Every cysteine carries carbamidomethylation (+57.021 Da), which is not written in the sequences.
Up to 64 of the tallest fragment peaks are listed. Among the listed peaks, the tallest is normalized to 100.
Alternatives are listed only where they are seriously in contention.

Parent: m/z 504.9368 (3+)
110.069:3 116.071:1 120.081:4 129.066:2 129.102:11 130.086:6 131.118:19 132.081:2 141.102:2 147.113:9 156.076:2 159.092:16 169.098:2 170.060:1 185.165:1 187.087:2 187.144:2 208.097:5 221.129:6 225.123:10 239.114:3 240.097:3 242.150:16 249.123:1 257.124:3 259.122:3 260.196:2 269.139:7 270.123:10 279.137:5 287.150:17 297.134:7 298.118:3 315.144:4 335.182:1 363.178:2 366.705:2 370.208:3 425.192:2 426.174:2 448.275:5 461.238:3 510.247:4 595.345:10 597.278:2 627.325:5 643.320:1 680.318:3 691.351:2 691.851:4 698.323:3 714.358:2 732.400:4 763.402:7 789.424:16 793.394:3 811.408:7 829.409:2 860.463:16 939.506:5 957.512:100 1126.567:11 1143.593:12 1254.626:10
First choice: LQQWPAGHFSTLK 99%
Error: +0.0 ppm; Matched intensity: 73%; Bonds covered: 10 of 12; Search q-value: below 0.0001; Protein match: Activator of Hsp90 ATPase AHSA1-like N-terminal domain-containing protein (SMACR_00671, A0A8S8ZWQ8); Taxon: Sordaria macrospora; Neutral mass: 1511.789 Da
Marked peaks:
| m/z | ion |
|---|---|
| 110.069 | imm. H |
| 120.081 | imm. F |
| 129.066 | AG internal |
| 129.102 | y1-H2O |
| 130.086 | y1-NH3 |
| 141.102 | PA-CO internal |
| 147.113 | y1 |
| 159.092 | imm. W |
| 169.098 | PA internal |
| 225.123 | b2-NH3 |
| 242.150 | b2 |
| 257.124 | QQ internal |
| 260.196 | y2 |
| 287.150 | QW-CO internal |
| 315.144 | QW internal |
| 363.178 | PAGH internal |
| 366.705 | y6 2+ |
| 370.208 | b3 |
| 448.275 | y4 |
| 510.247 | PAGHF internal |
| 595.345 | y5 |
| 597.278 | PAGHFS internal |
| 627.325 | y11-H2O 2+ |
| 691.351 | y12-H2O 2+ |
| 691.851 | y12-NH3 2+ |
| 732.400 | y6 |
| 789.424 | y7 |
| 860.463 | y8 |
| 939.506 | y9-H2O |
| 957.512 | y9 |
| 1126.567 | y10-NH3 |
| 1143.593 | y10 |
| 1254.626 | y11-NH3 |

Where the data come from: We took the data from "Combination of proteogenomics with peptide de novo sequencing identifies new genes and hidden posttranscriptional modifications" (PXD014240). In terms of species, the sample is from Sordaria macrospora. The sample: strain: R19027 (wild type); genotype: wild type; genome: PRJNA391581; material: mycelium; time: 7 days; medium: BMM liquid medium; method: trypsin digestion, pH 8. The protein sample was treated with trypsin for digestion.